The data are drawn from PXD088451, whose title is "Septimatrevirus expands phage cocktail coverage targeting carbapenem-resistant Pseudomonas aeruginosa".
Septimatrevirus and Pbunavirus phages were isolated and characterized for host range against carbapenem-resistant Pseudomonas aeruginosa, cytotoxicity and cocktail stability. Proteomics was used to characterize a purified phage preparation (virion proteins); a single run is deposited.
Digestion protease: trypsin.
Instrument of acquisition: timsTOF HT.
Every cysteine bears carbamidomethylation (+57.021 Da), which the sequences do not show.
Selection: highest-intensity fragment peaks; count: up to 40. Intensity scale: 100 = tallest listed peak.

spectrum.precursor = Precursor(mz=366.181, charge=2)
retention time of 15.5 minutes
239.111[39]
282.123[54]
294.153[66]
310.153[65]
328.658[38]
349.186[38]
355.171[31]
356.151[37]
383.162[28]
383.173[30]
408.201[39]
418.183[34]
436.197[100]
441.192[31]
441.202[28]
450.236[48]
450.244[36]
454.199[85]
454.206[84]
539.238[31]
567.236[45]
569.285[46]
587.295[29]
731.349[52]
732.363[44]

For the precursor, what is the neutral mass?
(m/z − 1.00728) × 2 = 730.347 Da.

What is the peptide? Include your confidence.
GSHTAMK - 0.95

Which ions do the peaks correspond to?
| m/z | ion |
|---|---|
| 349.186 | y3 |
| 450.236 | y4 |
| 587.295 | y5 |
| 294.153 | y5^2 |
| 282.123 | b3 |
| 383.162 | b4 |
| 454.206 | b5 |
| 569.285 | y5-H2O |
| 328.658 | y6-H2O^2 |
| 436.197 | b5-H2O |
| 567.236 | b6-H2O |
| 355.171 | a4 |
| 731.349 | precursor |
| 239.111 | int. HT |
| 310.153 | int. HTA |
| 441.192 | int. HTAM |

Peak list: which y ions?
y3, y4 and y5.

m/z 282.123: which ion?
It is b3 at m/z 282.123: the first 3 residues (GSH), charge 1+.

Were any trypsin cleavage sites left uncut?
No missed cleavages.